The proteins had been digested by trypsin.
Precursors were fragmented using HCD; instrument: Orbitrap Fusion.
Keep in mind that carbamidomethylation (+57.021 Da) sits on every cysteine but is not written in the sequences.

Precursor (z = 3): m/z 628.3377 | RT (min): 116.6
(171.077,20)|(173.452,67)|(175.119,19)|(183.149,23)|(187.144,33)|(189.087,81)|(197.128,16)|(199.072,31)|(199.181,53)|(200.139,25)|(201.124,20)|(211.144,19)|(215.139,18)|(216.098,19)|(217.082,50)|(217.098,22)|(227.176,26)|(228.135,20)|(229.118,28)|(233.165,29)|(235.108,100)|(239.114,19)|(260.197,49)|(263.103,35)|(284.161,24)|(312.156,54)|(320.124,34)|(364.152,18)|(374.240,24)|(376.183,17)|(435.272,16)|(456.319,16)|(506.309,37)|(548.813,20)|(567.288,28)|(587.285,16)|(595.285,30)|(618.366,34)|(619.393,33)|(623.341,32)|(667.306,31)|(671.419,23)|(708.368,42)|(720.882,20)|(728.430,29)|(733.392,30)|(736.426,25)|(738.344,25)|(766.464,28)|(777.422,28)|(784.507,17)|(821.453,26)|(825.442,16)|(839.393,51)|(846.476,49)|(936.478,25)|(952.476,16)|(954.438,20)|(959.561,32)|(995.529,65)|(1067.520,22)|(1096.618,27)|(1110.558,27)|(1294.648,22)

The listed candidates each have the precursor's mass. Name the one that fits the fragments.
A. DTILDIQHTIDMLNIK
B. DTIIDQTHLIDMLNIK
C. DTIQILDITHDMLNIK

B; DTIIDQTHLIDMLNIK.

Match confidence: high
Explained peaks: 189.087 is a2 | 312.156 is b3-18 | 217.082 is b2 | 846.476 is y7 | 260.197 is y2 | 618.366 is y5 | 959.561 is y8 | 199.072 is b2-18 | 733.392 is y6 | 777.422 is y13^2 | 1096.618 is y9 | 374.240 is y3 | 720.882 is y12^2 | 548.813 is y9^2
Probably mixed in: LFSNIEQVITAYQNDK, charge 3, m/z 628.32; its peaks: 376.183 is y3 | 667.306 is y5 | 738.344 is y6 | 839.393 is y7 | 952.476 is y8